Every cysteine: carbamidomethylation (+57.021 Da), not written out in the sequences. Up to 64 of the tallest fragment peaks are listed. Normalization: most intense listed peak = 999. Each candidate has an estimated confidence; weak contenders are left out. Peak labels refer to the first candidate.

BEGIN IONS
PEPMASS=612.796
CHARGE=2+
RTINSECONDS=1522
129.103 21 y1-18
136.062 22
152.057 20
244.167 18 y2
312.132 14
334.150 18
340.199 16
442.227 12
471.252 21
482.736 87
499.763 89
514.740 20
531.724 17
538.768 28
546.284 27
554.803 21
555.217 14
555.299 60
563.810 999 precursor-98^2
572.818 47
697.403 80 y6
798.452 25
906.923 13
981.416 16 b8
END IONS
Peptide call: NGLY(+79.97)PKPMPK
Confidence: weak
Observed mass: 1223.577 Da

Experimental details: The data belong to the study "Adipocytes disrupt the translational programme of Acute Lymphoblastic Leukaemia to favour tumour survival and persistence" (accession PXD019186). Organism: Homo sapiens. The enzyme used for digestion was trypsin. Note that the instrument was Q Exactive.